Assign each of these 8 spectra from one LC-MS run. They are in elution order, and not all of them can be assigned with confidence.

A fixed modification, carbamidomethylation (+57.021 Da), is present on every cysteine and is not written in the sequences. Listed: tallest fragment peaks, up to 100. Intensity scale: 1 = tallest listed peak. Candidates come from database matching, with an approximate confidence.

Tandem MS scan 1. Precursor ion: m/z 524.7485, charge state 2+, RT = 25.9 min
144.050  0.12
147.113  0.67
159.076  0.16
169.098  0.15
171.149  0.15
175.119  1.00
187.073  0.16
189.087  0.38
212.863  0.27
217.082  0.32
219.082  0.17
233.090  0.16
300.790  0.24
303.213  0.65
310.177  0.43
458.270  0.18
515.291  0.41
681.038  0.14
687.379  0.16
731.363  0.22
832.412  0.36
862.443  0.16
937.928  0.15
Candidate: unknown

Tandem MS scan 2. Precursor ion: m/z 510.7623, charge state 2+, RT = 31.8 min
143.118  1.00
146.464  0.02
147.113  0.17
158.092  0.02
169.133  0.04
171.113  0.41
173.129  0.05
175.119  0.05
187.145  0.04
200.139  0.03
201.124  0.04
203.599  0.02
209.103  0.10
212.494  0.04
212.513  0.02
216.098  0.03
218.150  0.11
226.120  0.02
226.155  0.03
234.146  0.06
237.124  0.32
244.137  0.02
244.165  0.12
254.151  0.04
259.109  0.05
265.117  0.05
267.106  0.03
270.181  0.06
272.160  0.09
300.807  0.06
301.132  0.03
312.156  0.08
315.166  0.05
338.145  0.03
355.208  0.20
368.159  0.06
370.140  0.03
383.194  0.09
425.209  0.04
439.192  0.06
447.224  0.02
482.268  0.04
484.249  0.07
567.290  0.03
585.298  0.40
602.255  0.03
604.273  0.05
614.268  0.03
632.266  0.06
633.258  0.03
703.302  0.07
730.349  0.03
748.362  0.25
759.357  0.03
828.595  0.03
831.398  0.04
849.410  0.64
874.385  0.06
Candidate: no confident match

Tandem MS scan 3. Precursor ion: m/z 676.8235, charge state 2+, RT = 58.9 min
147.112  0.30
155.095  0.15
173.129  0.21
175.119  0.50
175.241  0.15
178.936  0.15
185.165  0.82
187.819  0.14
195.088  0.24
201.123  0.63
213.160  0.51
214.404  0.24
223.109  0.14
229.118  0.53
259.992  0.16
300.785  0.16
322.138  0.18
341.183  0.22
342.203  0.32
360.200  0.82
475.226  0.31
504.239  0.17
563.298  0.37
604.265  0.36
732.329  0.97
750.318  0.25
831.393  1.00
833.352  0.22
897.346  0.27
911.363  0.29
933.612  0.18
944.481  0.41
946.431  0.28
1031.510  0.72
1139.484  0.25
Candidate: no confident match

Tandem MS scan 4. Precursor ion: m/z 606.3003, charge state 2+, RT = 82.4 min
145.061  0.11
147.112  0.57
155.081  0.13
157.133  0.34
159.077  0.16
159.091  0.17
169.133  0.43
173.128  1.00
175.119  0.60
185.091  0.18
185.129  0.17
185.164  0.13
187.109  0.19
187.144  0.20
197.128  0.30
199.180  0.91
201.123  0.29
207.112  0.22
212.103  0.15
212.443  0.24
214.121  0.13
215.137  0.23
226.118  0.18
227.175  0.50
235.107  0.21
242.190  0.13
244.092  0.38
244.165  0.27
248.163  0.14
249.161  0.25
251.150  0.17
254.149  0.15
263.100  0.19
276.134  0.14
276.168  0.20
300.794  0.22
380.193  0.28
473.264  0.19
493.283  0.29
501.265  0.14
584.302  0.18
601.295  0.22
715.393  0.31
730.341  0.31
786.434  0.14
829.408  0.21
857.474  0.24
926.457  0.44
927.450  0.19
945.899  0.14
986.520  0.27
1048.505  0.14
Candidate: no reliable match

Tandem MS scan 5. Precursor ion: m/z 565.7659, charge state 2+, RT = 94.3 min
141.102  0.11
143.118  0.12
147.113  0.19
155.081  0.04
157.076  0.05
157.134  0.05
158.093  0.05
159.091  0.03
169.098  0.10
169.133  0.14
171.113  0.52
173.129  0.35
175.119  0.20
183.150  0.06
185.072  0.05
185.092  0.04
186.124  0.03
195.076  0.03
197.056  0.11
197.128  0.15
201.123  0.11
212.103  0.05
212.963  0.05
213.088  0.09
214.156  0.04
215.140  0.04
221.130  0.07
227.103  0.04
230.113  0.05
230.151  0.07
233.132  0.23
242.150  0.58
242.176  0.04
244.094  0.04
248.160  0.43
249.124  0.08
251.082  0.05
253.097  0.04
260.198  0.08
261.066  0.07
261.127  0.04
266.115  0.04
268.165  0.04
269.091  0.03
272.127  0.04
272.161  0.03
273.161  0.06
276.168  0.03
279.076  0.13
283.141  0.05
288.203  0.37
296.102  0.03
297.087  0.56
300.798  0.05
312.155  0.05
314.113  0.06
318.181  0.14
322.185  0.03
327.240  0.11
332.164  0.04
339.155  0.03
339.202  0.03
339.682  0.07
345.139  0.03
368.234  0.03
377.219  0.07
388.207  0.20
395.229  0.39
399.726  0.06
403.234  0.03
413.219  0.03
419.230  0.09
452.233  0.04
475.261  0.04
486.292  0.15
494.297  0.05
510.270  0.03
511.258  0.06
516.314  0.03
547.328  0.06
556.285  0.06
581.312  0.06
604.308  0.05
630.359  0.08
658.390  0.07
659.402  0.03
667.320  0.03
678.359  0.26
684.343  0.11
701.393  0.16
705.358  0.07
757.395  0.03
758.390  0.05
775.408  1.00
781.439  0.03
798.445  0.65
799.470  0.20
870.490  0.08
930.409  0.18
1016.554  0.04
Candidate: SLMDQYFAR
Estimated confidence: 0.45
Peaks accounted for: a2 173.129, y1 175.119, y7 930.409, y5 684.343, b2 201.123, y4 556.285, y1-NH3 158.093, b3 332.164, y5-NH3 667.320
Likely co-fragmented peptide: LGALPPAFSTR (2+), giving b2 171.113, b3 242.150, y2 276.168, y6 678.359, y7 775.408, y10 1016.554

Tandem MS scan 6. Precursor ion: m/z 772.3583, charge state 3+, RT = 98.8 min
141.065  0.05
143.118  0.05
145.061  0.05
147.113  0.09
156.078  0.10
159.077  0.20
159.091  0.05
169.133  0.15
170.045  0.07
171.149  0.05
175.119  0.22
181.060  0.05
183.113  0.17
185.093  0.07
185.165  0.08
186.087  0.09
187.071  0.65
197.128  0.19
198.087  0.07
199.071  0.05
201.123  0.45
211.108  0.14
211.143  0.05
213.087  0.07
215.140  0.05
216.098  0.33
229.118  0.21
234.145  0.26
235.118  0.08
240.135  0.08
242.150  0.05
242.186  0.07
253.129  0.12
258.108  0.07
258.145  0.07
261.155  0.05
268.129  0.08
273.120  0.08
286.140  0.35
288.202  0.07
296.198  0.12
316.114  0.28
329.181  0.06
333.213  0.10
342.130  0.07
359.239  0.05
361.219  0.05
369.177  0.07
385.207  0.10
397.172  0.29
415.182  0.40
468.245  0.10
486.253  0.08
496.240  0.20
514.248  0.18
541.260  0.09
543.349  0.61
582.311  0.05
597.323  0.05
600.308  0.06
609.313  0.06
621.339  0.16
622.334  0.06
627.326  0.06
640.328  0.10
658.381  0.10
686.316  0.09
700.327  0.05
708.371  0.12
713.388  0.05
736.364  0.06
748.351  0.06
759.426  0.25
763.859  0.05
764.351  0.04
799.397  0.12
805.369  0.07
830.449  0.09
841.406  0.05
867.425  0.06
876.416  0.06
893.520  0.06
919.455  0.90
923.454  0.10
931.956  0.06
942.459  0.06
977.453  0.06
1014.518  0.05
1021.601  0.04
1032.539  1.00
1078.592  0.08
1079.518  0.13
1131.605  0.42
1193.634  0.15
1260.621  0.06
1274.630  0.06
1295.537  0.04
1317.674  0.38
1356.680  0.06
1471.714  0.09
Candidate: no reliable match

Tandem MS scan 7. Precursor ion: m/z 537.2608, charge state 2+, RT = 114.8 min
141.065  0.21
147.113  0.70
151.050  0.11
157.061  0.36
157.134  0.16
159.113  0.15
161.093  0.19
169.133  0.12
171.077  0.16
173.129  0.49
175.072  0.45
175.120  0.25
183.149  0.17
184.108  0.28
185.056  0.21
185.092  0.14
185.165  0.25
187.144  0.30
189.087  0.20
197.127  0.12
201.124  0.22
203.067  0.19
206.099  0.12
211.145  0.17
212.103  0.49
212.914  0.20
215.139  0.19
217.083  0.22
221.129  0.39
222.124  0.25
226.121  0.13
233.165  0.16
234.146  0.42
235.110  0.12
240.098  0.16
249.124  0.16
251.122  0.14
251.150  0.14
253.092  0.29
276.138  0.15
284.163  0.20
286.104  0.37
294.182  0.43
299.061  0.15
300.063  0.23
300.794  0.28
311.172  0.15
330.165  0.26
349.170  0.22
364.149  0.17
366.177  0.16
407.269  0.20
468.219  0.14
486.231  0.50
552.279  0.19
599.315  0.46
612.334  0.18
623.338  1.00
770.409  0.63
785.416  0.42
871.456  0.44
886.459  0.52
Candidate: no confident match

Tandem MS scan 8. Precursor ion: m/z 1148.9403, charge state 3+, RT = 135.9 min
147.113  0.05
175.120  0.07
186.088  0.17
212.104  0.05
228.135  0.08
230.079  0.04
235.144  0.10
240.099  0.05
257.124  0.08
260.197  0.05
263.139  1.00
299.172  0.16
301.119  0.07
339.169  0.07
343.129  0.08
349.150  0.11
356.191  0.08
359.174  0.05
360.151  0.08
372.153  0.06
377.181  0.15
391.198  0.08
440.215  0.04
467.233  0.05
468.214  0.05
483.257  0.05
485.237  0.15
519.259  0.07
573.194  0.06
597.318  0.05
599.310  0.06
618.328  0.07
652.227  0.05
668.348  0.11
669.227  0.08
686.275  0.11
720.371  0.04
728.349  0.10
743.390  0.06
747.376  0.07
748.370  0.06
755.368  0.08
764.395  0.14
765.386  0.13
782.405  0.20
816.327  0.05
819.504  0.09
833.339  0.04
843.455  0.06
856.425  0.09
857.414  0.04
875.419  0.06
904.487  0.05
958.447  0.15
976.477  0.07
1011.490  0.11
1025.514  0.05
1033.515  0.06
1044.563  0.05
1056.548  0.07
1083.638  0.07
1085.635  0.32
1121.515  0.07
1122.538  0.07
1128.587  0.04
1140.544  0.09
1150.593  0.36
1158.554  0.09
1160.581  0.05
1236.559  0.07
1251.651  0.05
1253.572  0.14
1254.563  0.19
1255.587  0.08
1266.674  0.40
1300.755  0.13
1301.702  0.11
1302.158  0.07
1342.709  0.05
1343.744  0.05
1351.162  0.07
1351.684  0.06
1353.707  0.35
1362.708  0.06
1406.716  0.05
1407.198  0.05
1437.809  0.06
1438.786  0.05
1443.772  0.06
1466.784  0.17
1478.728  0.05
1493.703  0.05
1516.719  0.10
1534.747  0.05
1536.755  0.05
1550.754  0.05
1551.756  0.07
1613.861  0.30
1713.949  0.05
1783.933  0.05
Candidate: no peptide assigned

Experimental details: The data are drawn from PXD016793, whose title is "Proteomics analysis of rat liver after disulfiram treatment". Material from Rattus norvegicus was analysed. Digestion of the proteins employed trypsin. Precursors were fragmented using HCD; instrument: Q Exactive.